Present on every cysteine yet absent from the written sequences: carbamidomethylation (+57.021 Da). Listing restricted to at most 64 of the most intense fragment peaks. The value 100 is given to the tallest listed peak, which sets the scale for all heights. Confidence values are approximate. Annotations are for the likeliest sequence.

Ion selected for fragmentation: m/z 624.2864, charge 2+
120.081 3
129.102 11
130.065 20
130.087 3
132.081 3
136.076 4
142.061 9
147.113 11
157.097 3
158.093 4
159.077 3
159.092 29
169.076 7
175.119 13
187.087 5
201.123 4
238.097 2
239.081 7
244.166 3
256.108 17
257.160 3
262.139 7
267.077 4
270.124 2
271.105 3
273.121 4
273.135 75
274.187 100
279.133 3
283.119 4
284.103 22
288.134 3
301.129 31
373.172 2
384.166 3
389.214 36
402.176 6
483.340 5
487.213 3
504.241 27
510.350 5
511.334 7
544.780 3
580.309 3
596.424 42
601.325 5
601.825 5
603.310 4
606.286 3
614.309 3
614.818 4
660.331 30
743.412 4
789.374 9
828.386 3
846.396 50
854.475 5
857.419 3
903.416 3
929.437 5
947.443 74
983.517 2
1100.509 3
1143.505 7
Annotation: y1 +R 175.119; y2 +V 274.187; y3 +D 389.214; y4 +N[Deamidated] 504.241; y5 +V 603.310; y6 +G 660.331; y7 +E 789.374; y8 +G 846.396; y9 +T 947.443; b2 +NW 301.129; b3 +T 402.176; y1-NH3 158.093; y2-NH3 257.160; y4-NH3 487.213; y8-H2O 828.386; y9-H2O 929.437; b2-H2O 283.119; b2-NH3 284.103; b3-H2O 384.166; a2 273.135; int GV-CO 129.102; int GV 157.097; int TG 159.077; int WT-H2O 270.124; int WT 288.134; imm. W 159.092
Hits:
  NWTGEGVN[Deamidated]DVR [99%]
Molecular formula: C52H78N16O20
Precursor error: +0.3 ppm
Intensity explained: 70%
Bond coverage: 9 of 10
Source protein: Drebrin-like protein (DBNL, Q9UJU6)
Measured neutral mass: 1246.558 Da

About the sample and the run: Species of origin: Homo sapiens. Recorded for this sample: clinical group: histologically normal; time: adult; material: monocytes; extract: basic reversed-phase peptide fractionation; method: basic reversed-phase fractionation, LTQ Orbitrap Elite; fraction: 11. MS/MS fragmentation: HCD.